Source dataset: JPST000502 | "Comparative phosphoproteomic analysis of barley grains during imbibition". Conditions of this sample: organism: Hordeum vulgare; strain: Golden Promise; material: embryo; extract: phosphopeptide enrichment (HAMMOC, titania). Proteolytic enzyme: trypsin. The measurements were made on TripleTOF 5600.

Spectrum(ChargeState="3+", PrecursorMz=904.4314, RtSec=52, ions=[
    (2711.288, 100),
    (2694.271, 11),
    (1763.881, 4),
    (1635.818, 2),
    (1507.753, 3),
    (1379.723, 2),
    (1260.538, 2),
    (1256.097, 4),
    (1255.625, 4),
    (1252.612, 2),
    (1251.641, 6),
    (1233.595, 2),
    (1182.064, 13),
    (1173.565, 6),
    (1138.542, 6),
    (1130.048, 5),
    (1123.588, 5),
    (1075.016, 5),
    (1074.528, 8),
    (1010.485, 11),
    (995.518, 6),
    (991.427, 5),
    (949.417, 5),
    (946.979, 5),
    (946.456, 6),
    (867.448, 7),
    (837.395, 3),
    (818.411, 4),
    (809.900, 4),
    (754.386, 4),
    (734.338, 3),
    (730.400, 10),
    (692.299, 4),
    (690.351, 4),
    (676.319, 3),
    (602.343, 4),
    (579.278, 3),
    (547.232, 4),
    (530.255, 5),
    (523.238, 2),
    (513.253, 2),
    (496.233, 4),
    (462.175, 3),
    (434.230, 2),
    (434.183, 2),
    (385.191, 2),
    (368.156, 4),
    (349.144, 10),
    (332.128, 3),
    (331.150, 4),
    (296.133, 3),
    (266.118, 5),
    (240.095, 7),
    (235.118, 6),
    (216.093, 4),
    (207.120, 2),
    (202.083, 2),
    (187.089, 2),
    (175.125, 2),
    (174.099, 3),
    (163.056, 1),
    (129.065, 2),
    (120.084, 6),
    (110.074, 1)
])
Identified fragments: 110.074: immonium H | 120.084: immonium F | 202.083: b2+ | 332.128: b3-NH3+ | 434.230: y6++ | 602.343: y4+ | 690.351: y10++ | 692.299: b6+ | 730.400: y5+ | 754.386: y11++ | 809.900: y12-NH3++ | 818.411: y12++ | 867.448: y6+ | 946.456: y14++ | 995.518: y7+ | 1010.485: y15++ | 1074.528: y16++ | 1123.588: y8+ | 1130.048: y17-NH3++ | 1138.542: y17++ | 1173.565: y18-NH3++ | 1182.064: y18++ | 1251.641: y9+ | 1255.625: y19++ | 1507.753: y11+ | 1635.818: y12+ | 1763.881: y13+ | 2711.288: p+
Candidate: NSFSQQQQQQQQQQQHQQWLR, 99%
Formula: C113H171N41O38 | Precursor error: +0.6 ppm | Bonds covered: 16 of 20 | Precursor neutral mass: 2710.272 Da | Residues the ladder does not order: N1-S2, Q18-R21